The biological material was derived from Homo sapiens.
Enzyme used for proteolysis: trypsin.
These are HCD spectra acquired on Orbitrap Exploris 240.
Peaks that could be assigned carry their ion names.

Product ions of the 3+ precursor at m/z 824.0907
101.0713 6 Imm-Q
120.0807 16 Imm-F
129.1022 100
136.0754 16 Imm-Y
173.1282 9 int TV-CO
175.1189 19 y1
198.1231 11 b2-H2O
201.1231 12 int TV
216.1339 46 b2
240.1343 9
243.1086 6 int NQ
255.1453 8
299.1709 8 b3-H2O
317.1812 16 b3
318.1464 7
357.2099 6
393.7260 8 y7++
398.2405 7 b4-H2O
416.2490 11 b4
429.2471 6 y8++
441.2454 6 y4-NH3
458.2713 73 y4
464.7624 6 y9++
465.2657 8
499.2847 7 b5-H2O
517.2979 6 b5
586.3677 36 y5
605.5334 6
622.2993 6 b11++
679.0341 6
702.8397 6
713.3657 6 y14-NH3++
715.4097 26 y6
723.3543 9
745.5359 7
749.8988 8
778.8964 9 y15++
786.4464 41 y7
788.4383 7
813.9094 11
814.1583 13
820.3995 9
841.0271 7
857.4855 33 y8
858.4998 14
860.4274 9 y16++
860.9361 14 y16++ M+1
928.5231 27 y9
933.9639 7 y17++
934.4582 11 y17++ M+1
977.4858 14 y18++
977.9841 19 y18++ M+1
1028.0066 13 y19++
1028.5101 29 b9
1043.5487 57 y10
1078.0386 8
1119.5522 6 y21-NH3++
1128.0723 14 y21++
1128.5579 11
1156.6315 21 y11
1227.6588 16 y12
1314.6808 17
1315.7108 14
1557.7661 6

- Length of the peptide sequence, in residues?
  Its length is 23 residues.

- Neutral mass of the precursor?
  From (m/z − 1.00728) × 3 we get 2469.250 Da.

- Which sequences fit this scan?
  SKTVTSFYNQSAIDAAAEKPSVR
Chance of being right: 99%

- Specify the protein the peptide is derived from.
  Branched-chain alpha-ketoacid dehydrogenase kinase (BCKDK, O14874), residues 47 to 69.

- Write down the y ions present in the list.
  y1, y4, y5, y6, y7, y8, y9, y10, y11, y12, y15, y16, y17, y18, y19 and y21.